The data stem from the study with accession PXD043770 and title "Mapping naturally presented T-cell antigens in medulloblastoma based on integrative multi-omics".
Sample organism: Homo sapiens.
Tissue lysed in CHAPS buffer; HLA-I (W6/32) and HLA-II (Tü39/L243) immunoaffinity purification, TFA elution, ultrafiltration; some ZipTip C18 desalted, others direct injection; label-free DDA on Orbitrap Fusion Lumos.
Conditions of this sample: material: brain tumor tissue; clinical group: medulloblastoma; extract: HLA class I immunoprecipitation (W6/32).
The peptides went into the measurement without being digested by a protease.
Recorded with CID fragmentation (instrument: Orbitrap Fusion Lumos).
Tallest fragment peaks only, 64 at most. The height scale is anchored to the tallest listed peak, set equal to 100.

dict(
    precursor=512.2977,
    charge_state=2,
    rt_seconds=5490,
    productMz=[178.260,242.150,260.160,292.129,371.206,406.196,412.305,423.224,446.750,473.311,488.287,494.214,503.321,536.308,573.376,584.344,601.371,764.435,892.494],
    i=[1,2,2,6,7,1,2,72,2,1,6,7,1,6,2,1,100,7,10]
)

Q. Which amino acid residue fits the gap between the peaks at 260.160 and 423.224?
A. Between the peaks lies a gap of 163.064, matching tyrosine (Y), for which the residue mass is 163.063.

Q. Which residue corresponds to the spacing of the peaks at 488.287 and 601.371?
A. Measured gap 113.084 versus residue mass 113.084: a match to leucine or isoleucine (L/I).

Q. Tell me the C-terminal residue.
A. Leucine or isoleucine (L/I).

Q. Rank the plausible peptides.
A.
1. VQFLIYQI	99%

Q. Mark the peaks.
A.
m/z 260.160: y2
m/z 423.224: y3
m/z 536.308: y4
m/z 488.287: b4
m/z 601.371: b5
m/z 764.435: b6
m/z 892.494: b7
m/z 242.150: y2-18
m/z 406.196: y3-17
m/z 584.344: b5-17
m/z 573.376: a5
m/z 292.129: internal-YQ

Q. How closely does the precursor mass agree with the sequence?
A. Referenced to the computed m/z of 512.2973, the error is +0.8 ppm.

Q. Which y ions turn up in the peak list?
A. y2, y3 and y4.

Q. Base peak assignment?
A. It is b5 at m/z 601.371: the first 5 residues (VQFLI), charge 1+.

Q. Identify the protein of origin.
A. Mitogen-activated protein kinase 14 (MAPK14, Q16539), residues 127 to 134.